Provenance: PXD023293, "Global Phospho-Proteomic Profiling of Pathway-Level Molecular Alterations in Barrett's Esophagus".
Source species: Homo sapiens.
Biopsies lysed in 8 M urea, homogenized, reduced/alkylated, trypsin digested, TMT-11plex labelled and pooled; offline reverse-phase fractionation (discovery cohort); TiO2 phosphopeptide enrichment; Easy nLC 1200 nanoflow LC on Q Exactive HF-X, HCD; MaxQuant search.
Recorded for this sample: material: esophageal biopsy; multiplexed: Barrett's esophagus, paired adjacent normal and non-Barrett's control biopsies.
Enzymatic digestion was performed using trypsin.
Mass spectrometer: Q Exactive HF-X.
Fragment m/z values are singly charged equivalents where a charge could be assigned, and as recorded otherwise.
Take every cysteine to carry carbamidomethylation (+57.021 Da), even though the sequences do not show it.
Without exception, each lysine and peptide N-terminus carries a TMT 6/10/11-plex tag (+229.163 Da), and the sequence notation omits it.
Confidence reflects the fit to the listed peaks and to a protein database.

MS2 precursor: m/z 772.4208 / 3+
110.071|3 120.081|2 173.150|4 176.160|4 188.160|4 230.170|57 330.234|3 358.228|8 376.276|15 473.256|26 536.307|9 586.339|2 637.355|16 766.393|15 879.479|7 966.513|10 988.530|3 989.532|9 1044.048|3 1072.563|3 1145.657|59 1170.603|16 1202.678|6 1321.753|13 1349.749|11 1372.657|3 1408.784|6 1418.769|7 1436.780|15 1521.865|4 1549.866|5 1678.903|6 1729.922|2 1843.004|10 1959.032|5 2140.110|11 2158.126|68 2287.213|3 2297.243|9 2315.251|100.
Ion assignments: 120.081 imm F | 230.170 tag ion | 330.234 a1 | 358.228 b1 | 376.276 y1 | 473.256 b2 | 536.307 y2 | 586.339 b3 | 637.355 y3 | 766.393 y4 | 879.479 y5 | 966.513 y6 | 1145.657 b6 | 1170.603 y8 | 1202.678 b7 | 1321.753 a8 | 1349.749 b8 | 1372.657 y10 | 1408.784 a9 | 1418.769 b9-H2O | 1436.780 b9 | 1521.865 a10 | 1549.866 b10 | 1678.903 b11 | 1729.922 y11 | 1843.004 y12 | 2315.251 precursor
Call: QDIKSDGFSIETCK (prob. 99%)
Mods: only the fixed ones
Precursor error: -1.8 ppm
Share of listed intensity explained: 77%
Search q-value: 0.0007
Source protein: Calpain-2 catalytic subunit (CAPN2, P17655)
Taxon: Homo sapiens
Measured neutral mass: 2314.241 Da